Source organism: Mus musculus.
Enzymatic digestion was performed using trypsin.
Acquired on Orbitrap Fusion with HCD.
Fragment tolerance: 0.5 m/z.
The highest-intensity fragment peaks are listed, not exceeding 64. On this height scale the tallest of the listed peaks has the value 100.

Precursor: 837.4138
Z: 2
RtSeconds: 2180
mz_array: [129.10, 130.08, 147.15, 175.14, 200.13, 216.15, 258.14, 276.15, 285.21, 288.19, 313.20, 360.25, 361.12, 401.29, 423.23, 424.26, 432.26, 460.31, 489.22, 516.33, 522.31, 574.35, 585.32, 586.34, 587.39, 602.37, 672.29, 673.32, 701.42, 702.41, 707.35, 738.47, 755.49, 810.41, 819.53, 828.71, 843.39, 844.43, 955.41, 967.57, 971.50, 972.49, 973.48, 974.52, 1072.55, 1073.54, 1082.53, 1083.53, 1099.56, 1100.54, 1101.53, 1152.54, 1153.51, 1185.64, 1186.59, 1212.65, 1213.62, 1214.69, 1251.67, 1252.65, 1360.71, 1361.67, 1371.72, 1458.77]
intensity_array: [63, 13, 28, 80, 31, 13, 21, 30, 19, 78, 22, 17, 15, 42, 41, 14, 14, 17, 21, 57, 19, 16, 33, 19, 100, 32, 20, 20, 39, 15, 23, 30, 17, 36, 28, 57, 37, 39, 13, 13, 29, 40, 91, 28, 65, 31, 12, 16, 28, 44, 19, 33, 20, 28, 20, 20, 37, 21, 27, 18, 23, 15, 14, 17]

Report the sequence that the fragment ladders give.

With a charge of 2+, the precursor at m/z 837.4138 amounts to 1672.813 Da as a neutral molecule.

y ions in order from the C-terminus, measured from water plus a proton (19.018):
y1 147.15: +128.13 = K/Q
y2 276.15: +129.00 = E
y3 423.23: +147.08 = F
y4 522.31: +99.08 = V
y6 707.35: +185.04 = maybe A + N, or G + K/Q; order not shown
y7 810.41: +103.06 = C
y8 973.48: +163.07 = Y
y9 1072.55: +99.07 = V
y10 1185.64: +113.09 = L/I
y 1371.72: +186.08 = maybe W, or A + D, or E + G, or S + V; order not shown
y 1458.77: +87.05 = S
From the last y ion up to MH+: 215.05 = maybe K/Q + S, or N + T; order not shown

The b series goes from the N-terminus, and its starting value is a proton (1.007):
b2 216.15: +215.14 = maybe K/Q + S, or N + T; order not shown
b4 360.25: +144.10 = maybe G + S; order not shown
b5 489.22: +128.97 = E
b6 602.37: +113.15 = L/I
b7 701.42: +99.05 = V
b9 967.57: +266.15 = maybe C + Y, or E + H; order not shown
b11 1152.54: +184.97 = maybe A + N, or G + K/Q; order not shown
b12 1251.67: +99.13 = V
Delta mass, final b ion to full peptide (MH+ minus water): 404.14 = a stretch of undetermined residues

The complement of y 1371.72 lies 57.14 from b 360.25: G

Result: {215.14}SGELVYC{184.97}VFE(K/Q), incomplete where a mass is shown. Read L as L or I.

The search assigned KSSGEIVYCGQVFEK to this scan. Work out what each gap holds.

215.14 = KS (calculated 215.127)
184.97 = GQ (calculated 185.080)
The peptide's calculated mass is 1672.813 Da.

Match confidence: 0.99
Assignments:
m/z 129.10: y1-H2O
m/z 147.15: y1
m/z 216.15: b2
m/z 258.14: y2-H2O
m/z 276.15: y2
m/z 285.21: b3-H2O
m/z 360.25: b4
m/z 423.23: y3
m/z 424.26: y3 iso1
m/z 489.22: b5
m/z 522.31: y4
m/z 574.35: a6
m/z 585.32: b6-NH3
m/z 602.37: b6
m/z 701.42: b7
m/z 702.41: b7 iso1
m/z 707.35: y6
m/z 810.41: y7
m/z 828.71: p-H2O 2+
m/z 955.41: y8-H2O
m/z 967.57: b9
m/z 973.48: y8
m/z 974.52: y8 iso1
m/z 1072.55: y9
m/z 1073.54: y9 iso1
m/z 1152.54: b11
m/z 1153.51: b11 iso1
m/z 1185.64: y10
m/z 1186.59: y10 iso1
m/z 1251.67: b12
m/z 1252.65: b12 iso1
m/z 1371.72: y12
m/z 1458.77: y13